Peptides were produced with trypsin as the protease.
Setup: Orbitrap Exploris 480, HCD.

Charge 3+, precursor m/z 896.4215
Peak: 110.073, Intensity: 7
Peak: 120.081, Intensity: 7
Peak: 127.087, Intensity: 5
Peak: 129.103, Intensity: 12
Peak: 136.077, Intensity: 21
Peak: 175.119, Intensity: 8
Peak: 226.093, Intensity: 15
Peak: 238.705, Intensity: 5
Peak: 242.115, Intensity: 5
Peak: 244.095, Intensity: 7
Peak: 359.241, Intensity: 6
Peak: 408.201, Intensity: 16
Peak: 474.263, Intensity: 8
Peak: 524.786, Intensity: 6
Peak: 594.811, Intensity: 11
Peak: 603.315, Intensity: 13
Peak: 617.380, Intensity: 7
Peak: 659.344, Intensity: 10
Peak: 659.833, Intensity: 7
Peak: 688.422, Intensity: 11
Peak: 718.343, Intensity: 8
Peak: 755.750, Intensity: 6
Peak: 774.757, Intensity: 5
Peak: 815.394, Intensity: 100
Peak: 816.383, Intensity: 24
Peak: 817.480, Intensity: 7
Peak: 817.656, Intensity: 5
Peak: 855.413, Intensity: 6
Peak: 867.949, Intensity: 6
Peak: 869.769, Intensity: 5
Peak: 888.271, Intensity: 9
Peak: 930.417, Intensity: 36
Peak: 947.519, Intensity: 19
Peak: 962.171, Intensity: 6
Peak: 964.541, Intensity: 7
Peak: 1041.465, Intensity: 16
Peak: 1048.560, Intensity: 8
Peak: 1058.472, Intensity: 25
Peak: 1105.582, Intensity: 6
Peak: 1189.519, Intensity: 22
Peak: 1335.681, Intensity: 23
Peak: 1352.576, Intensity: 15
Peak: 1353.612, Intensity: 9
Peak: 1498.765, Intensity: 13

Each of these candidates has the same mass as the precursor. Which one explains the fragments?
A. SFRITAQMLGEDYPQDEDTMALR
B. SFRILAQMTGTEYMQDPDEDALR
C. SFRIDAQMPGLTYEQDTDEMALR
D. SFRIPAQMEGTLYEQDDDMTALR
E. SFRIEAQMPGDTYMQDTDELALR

B, peptide SFRILAQMTGTEYMQDPDEDALR. Per candidate, the matched b and y ions number 5 for A, 19 for B, 3 for C, 2 for D and 2 for E.

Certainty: near certain
Labelled peaks: immonium F 120.081 | immonium Y 136.077 | y1 175.119 | QD internal 244.095 | y3 359.241 | y7^2 408.201 | y4 474.263 | b9^2 524.786 | b11-H2O^2 594.811 | y5 603.315 | b5 617.380 | b12-H2O^2 659.344 | b12-NH3^2 659.833 | b6 688.422 | y6 718.343 | y7 815.394 | y8 930.417 | b8 947.519 | y9-NH3 1041.465 | b9 1048.560 | y9 1058.472 | b10 1105.582 | y10 1189.519 | b12 1335.681 | y11 1352.576 | b13 1498.765